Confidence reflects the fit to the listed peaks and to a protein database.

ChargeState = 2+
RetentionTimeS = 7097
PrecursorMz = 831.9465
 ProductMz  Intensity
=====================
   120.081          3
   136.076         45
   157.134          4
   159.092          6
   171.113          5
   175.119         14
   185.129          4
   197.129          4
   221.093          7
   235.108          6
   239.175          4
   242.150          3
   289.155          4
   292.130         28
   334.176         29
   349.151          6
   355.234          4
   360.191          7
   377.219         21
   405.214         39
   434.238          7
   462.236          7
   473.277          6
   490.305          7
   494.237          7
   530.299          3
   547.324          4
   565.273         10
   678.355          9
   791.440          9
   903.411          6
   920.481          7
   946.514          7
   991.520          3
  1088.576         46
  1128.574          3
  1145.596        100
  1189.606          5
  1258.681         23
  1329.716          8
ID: IGYAIGPAELIAGFDR - 99%
Formula: C77H119N19O22 | Calculated monoisotopic mass: 1661.8777 Da | Precursor error: +0.4 ppm | Explained intensity: 84% | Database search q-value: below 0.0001 | Protein match: Aminotransferase (Pden_0652, A1AZS0) | Location: 246-261 | Taxon: Paracoccus denitrificans | Neutral mass: 1661.878 Da | Residues the ladder does not order: I1-G2, G13-D15
Ions assigned:
- y11, 1145.596
- y10, 1088.576
- imm. Y, 136.076
- b4, 405.214
- b3, 334.176
- internal GYA, 292.130
- y12, 1258.681
- a4, 377.219
- y1, 175.119
- y5, 565.273
- y6, 678.355
- y7, 791.440
- y13, 1329.716
- y4, 494.237
- internal GY, 221.093
- y8, 920.481
- internal YA, 235.108
- b2, 171.113
- internal AI-CO, 157.134
- internal LIAG, 355.234
- internal AI, 185.129
- internal AIG, 242.150
- imm. F, 120.081
- y11-NH3, 1128.574
- y9, 991.520

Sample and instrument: Species of origin: Paracoccus denitrificans PD1222. Conditions of this sample: strain: PD1222; material: cells; time: mid-exponential phase; extract: SDS lysate, tryptic peptides (SP3). The enzyme used for digestion was trypsin. Tandem mass spectra were obtained on Q Exactive.